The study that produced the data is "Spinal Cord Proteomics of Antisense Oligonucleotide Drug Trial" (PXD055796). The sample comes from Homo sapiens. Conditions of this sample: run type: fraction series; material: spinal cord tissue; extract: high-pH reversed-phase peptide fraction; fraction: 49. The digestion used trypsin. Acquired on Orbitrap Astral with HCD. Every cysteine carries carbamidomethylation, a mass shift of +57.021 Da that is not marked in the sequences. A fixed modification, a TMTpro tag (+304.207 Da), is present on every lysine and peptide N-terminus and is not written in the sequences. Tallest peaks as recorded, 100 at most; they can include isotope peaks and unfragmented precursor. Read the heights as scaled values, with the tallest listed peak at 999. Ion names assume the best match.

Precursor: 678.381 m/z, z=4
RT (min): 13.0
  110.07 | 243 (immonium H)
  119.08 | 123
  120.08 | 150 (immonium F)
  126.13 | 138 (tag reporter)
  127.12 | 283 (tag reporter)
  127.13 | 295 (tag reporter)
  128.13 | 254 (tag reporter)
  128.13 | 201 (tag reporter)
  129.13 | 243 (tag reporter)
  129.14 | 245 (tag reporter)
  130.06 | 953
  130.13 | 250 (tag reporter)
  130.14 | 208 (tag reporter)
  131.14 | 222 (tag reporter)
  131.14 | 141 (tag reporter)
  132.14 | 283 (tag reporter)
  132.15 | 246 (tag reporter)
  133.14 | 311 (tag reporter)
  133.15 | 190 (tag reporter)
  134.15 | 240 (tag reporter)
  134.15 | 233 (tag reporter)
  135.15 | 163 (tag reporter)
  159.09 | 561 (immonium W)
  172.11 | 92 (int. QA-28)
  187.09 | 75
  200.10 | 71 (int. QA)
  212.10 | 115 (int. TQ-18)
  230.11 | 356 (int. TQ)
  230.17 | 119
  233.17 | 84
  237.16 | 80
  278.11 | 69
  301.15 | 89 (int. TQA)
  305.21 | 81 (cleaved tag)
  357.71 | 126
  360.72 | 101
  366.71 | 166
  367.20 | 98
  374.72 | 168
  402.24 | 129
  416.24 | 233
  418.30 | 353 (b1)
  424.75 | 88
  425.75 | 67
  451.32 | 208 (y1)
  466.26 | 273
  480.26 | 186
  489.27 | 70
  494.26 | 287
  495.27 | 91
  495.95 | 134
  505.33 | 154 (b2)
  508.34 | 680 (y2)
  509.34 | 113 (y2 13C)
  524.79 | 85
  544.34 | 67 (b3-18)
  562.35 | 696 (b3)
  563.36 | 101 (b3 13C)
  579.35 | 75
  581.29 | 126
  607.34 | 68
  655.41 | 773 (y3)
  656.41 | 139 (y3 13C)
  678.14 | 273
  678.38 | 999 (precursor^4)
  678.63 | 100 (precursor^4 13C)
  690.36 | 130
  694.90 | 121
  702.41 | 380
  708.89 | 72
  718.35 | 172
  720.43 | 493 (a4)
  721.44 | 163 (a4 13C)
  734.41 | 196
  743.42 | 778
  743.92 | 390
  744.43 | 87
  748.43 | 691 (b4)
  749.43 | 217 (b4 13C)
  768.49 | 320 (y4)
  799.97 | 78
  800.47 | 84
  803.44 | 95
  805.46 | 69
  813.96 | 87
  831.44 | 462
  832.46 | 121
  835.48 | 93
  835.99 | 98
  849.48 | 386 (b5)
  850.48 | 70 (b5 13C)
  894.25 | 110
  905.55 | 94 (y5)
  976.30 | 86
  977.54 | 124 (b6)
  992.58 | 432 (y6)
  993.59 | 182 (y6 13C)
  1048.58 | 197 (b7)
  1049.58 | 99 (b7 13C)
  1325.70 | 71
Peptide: ISGWTQALPDM(+15.99)VVSHLFGK (75%); alternatively ISGWTQALP(+15.99)DMVVSHLFGK (15%)
The fragments leave the site open.
Measured neutral mass: 2709.495 Da